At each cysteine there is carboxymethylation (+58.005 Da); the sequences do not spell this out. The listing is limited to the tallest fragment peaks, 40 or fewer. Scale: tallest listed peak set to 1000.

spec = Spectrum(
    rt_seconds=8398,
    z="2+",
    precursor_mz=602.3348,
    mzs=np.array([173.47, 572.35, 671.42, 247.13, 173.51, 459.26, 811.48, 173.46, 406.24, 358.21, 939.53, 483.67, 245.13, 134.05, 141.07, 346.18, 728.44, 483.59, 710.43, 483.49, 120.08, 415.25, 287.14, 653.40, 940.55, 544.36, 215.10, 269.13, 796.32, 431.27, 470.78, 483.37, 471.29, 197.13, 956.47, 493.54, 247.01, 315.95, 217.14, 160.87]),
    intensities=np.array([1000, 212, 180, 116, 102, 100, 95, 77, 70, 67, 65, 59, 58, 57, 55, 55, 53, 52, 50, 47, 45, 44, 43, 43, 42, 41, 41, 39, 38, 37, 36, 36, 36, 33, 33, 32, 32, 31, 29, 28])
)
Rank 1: TPFLLVGTQID
How sure: 99%
Formula: C56H90N12O17
Intensity explained: 38%
Bond coverage: 7 of 10
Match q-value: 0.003
Protein: Cell division control protein 42 homolog (CDC42, P60953)
Protein's organism: Homo sapiens
Residues whose order the peaks leave open: T1-F3, T8-Q9
Ions assigned: 120.08 is imm F, 134.05 is y1, 247.13 is y2, 269.13 is int GTQ-H2O, 287.14 is int GTQ, 346.18 is b3, 358.21 is int PFL, 431.27 is a4, 459.26 is b4, 572.35 is b5, 653.40 is b6-H2O, 671.42 is b6, 710.43 is b7-H2O, 728.44 is b7, 811.48 is b8-H2O, 939.53 is b9-H2O

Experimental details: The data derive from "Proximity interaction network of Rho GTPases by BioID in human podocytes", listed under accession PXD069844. Sample: Homo sapiens. The proteins underwent trypsin digestion. What were the spectra measured on? Orbitrap Fusion.